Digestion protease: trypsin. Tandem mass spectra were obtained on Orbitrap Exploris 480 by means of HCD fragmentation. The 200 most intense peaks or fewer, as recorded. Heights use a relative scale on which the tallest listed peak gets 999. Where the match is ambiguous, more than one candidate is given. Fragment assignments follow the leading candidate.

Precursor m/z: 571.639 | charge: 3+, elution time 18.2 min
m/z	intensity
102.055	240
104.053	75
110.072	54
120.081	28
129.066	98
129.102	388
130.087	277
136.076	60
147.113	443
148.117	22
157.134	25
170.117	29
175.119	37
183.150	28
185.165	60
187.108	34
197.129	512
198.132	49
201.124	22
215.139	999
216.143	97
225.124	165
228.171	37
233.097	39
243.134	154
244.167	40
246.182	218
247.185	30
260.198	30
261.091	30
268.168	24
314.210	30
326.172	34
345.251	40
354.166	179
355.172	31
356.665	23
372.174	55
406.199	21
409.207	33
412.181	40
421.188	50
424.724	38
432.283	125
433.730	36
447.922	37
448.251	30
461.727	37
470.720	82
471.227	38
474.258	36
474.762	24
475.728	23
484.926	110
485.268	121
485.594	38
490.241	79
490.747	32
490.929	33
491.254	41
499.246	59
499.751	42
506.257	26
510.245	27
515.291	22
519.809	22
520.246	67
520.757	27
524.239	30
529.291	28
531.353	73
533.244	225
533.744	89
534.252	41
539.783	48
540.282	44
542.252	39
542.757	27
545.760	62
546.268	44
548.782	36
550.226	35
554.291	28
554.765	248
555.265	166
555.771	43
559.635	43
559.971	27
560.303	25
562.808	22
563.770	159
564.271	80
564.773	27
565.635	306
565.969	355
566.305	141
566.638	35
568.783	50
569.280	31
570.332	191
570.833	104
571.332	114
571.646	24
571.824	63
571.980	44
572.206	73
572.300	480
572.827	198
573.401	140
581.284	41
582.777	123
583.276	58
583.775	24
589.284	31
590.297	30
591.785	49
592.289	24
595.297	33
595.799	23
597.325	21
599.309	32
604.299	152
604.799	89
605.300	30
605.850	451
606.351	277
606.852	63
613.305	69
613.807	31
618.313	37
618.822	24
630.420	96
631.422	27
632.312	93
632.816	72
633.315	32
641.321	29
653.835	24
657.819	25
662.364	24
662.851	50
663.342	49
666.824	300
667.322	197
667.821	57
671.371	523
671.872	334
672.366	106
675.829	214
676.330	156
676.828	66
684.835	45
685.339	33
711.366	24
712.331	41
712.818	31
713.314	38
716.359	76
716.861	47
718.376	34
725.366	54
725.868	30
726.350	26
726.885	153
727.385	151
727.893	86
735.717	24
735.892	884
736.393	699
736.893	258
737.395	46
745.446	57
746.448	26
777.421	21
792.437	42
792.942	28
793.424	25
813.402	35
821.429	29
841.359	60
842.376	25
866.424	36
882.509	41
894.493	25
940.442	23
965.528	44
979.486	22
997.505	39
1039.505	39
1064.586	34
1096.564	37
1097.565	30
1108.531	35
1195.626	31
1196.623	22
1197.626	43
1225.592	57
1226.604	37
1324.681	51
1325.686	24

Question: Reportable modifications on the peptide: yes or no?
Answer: No, there is none to report.

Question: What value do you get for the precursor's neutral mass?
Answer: Neutral mass: 1711.895 Da; formula: (m/z − 1.00728) × 3.

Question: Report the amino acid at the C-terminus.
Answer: Lysine, written K.

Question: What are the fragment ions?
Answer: {"102.055": "a1", "104.053": "imm(M)", "110.072": "imm(H)", "129.102": "y1-H2O", "130.087": "y1-NH3", "147.113": "y1", "148.117": "y1 iso1", "187.108": "internal-VS", "215.139": "a2", "216.143": "a2 iso1", "225.124": "b2-H2O", "228.171": "y2-H2O", "233.097": "internal-EM-CO", "243.134": "b2", "246.182": "y2", "247.185": "y2 iso1", "261.091": "internal-EM", "345.251": "y3", "354.166": "b3-H2O", "355.172": "b3-H2O iso1", "372.174": "b3", "432.283": "y4", "475.728": "b8-H2O²⁺", "490.929": "y13³⁺", "510.245": "internal-TRHD", "519.809": "y9²⁺", "531.353": "y5", "533.244": "b9-H2O²⁺", "533.744": "b9-H2O²⁺ iso1", "542.252": "b9²⁺", "542.757": "b9²⁺ iso1", "565.635": "prec-H2O³⁺", "565.969": "prec-NH3³⁺", "566.305": "prec-NH3³⁺ iso1", "566.638": "prec-NH3³⁺ iso2", "582.777": "b10-H2O²⁺", "583.276": "b10-H2O²⁺ iso1", "583.775": "b10-H2O²⁺ iso2", "591.785": "b10²⁺", "592.289": "b10²⁺ iso1", "605.850": "y11²⁺", "606.351": "y11²⁺ iso1", "606.852": "y11²⁺ iso2", "630.420": "y6", "631.422": "y6 iso1", "632.312": "b11-H2O²⁺", "632.816": "b11-H2O²⁺ iso1", "633.315": "b11-H2O²⁺ iso2", "641.321": "b11²⁺", "662.364": "y12-H2O²⁺", "662.851": "y12-NH3²⁺", "671.371": "y12²⁺", "671.872": "y12²⁺ iso1", "675.829": "b12-H2O²⁺", "676.330": "b12-H2O²⁺ iso1", "676.828": "b12-H2O²⁺ iso2", "684.835": "b12²⁺", "685.339": "b12²⁺ iso1", "725.366": "b13-H2O²⁺", "725.868": "b13-H2O²⁺ iso1", "726.885": "y13-H2O²⁺", "727.385": "y13-H2O²⁺ iso1", "727.893": "y13-H2O²⁺ iso2", "735.892": "y13²⁺", "736.393": "y13²⁺ iso1", "736.893": "y13²⁺ iso2", "737.395": "y13²⁺ iso3", "745.446": "y7", "746.448": "y7 iso1", "792.437": "y14²⁺", "792.942": "y14²⁺ iso1", "813.402": "b7-H2O", "882.509": "y8"}

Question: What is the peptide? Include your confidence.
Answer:
* EIEMATRHDVVSVVK	99%